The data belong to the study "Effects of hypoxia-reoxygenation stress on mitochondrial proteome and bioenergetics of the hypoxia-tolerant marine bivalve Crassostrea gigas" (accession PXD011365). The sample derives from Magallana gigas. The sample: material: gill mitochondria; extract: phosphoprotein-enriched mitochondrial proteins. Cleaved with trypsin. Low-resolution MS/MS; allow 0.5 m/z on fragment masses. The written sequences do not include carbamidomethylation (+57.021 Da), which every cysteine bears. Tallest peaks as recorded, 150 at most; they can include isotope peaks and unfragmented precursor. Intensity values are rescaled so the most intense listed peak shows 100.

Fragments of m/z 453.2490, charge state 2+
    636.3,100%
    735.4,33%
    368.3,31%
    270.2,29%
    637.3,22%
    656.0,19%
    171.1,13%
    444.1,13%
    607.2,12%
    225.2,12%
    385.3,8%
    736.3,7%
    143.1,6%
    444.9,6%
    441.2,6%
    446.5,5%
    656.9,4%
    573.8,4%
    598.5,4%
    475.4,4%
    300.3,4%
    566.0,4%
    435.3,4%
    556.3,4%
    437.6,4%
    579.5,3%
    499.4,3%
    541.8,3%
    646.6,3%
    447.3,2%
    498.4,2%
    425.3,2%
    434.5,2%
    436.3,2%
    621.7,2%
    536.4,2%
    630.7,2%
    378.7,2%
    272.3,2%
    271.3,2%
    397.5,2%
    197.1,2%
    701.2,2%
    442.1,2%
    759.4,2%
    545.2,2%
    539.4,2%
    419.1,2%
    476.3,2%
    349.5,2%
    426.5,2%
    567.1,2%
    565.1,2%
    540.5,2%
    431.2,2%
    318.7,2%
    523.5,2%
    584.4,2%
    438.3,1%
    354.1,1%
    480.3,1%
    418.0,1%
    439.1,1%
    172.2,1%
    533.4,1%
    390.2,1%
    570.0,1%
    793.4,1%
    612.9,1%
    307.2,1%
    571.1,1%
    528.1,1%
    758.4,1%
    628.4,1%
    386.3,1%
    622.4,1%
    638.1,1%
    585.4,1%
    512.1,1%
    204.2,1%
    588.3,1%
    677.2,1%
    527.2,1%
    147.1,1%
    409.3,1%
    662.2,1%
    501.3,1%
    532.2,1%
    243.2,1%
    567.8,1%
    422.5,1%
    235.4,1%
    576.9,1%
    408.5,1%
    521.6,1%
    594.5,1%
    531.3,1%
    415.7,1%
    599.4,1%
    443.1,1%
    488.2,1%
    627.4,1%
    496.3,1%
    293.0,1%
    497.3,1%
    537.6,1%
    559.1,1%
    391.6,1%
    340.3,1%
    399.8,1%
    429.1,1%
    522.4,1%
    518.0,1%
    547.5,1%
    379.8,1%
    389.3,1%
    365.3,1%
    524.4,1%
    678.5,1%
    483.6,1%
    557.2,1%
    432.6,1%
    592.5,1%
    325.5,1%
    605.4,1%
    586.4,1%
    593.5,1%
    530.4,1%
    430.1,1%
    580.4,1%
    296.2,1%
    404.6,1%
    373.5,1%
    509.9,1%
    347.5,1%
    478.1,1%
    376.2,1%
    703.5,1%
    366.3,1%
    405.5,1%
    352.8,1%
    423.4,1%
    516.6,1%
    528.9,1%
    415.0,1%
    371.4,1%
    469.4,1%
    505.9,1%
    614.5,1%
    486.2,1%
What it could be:
  GIVPNFMK	0.98
Modified residues: none | Precursor error: -0.7 ppm | Share of listed intensity explained: 50% | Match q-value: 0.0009 | Measured neutral mass: 904.483 Da | Order taken from the database: G1-I2, P4-N5, F6-K8
Peaks accounted for: y5 636.3 | y6 735.4 | y6^2 368.3 | b3 270.2 | y5 isotope 637.3 | b2 171.1 | p-H2O^2 444.1 | y6 isotope 736.3 | a2 143.1 | y3 425.3